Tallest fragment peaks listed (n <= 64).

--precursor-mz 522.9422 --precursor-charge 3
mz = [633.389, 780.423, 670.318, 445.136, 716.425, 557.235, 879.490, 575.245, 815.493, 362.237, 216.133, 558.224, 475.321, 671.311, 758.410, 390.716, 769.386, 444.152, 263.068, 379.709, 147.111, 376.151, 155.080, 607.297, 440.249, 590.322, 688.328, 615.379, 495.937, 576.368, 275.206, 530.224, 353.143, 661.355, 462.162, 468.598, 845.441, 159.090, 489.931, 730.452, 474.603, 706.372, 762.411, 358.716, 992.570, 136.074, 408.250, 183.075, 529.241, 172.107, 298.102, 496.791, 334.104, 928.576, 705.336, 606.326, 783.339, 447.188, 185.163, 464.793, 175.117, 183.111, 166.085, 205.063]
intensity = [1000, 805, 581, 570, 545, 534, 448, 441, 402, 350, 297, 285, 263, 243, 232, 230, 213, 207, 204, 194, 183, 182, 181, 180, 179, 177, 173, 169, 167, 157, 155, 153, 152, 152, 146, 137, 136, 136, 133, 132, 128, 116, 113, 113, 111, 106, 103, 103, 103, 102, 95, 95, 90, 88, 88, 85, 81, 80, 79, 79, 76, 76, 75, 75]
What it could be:
1) QADM(+15.99)LLVM(+15.99)GTISKK [0.99]
Mods: oxidation on M4 and oxidation on M8
Mass error: -7.0 ppm
Intensity explained: 74%
Bond coverage: 10 of 13
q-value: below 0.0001
Species: Flavobacterium johnsoniae
Observed mass: 1565.805 Da
Order not fixed by the main ion series: Q1-M4
Explained peaks: 147.111 -> y1, 172.107 -> a2, 183.075 -> b2-NH3, 205.063 -> internal-M(+15.99)G, 216.133 -> internal-SK, 263.068 -> internal-DM(+15.99), 275.206 -> y2, 298.102 -> b3-NH3, 334.104 -> internal-ADM(+15.99), 358.716 -> y7-CH4SO++, 362.237 -> y3, 376.151 -> internal-DM(+15.99)L, 390.716 -> y7++, 408.250 -> y8-CH4SO++, 440.249 -> y8++, 444.152 -> b4-H2O, 445.136 -> b4-NH3, 447.188 -> internal-ADM(+15.99)L, 462.162 -> b4, 464.793 -> y9-CH4SO++, 475.321 -> y4, 496.791 -> y9++, 557.235 -> b5-H2O, 558.224 -> b5-NH3, 575.245 -> b5, 576.368 -> y5, 615.379 -> y6-H2O, 633.389 -> y6, 670.318 -> b6-H2O, 688.328 -> b6, 716.425 -> y7-CH4SO, 762.411 -> y7-H2O, 769.386 -> b7-H2O, 780.423 -> y7, 815.493 -> y8-CH4SO, 879.490 -> y8, 928.576 -> y9-CH4SO, 992.570 -> y9
Likely co-fragmented peptide: LSSPATLNSR (2+, m/z 523.28): 175.117 -> y1, 590.322 -> y5, 661.355 -> y6, 758.410 -> y7, 845.441 -> y8

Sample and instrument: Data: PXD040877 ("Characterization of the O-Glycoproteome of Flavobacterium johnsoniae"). The sample originates from Flavobacterium johnsoniae UW101. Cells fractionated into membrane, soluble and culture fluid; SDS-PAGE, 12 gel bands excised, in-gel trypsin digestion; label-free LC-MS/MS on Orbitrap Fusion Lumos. Experimental condition: strain: UW101; material: soluble fraction; extract: SDS-PAGE gel bands, trypsin digest. The proteins underwent trypsin digestion. The data come from Orbitrap Fusion Lumos.